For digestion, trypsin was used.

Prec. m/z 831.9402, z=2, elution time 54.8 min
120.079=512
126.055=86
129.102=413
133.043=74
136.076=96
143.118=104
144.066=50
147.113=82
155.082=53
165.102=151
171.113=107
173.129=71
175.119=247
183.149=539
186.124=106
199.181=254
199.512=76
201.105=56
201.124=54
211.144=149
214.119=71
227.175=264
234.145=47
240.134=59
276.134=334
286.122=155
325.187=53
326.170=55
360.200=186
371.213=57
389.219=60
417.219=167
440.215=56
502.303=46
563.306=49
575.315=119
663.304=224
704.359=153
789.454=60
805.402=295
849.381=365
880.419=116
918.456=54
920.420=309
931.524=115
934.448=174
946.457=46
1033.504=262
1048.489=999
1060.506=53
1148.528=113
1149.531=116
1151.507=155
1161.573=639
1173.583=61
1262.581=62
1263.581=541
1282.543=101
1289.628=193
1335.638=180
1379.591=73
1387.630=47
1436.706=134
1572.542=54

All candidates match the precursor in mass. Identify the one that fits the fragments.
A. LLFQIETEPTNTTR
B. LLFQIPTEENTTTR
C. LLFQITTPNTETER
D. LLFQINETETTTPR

D, i.e. LLFQINETETTTPR.

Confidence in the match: 99%
Ion assignments:
m/z 120.079: immonium F
m/z 175.119: y1
m/z 199.181: a2
m/z 227.175: b2
m/z 389.219: int. LFQ
m/z 502.303: b4
m/z 575.315: y5
m/z 704.359: y6
m/z 805.402: y7
m/z 934.448: y8
m/z 1048.489: y9
m/z 1161.573: y10
m/z 1289.628: y11
m/z 1436.706: y12
Further peaks fit a co-eluting peptide: GILPMDSDEAAESLSK (2+), giving y1 147.113, b2 171.113, y2 234.145, y5 563.306, y11 1151.507, y12 1282.543, y13 1379.591